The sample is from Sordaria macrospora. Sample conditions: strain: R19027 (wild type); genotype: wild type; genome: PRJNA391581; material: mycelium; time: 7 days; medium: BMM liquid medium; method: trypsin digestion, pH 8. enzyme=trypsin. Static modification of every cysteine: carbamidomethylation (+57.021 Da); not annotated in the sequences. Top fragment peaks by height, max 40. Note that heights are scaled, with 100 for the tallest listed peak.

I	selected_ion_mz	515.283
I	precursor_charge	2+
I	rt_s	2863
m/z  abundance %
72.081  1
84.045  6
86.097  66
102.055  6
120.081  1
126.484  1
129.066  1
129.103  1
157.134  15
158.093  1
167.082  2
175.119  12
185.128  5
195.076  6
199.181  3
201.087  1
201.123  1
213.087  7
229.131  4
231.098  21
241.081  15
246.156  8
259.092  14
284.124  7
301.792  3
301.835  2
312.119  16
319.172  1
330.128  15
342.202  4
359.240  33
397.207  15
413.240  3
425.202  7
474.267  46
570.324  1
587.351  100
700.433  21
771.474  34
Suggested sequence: EEAILDIAR
Confidence: 0.99
Calculated mass: 1028.5502 Da | Intensity explained: 90% | Bond coverage: 7 of 8 | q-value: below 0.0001 | Protein: EDC4-like protein pdc1 beta-propeller domain-containing protein (SMACR_04128, A0A8S8ZG54) | Protein's organism: Sordaria macrospora | Order not shown by the fragments: none
Fragment assignments: y5 (587.351), immonium L/I (86.097), y4 (474.267), y7 (771.474), y3 (359.240), y6 (700.433), a2 (231.098), b3-18 (312.119), AI-28 internal (157.134), b2-18 (241.081), b3 (330.128), b2 (259.092), y1 (175.119), y2 (246.156), b4-18 (425.202), a1 (102.055), immonium E-18 (84.045), AI internal (185.128), y2-17 (229.131), ILD internal (342.202), AILD internal (413.240), y5-17 (570.324), y1-17 (158.093), EA internal (201.087)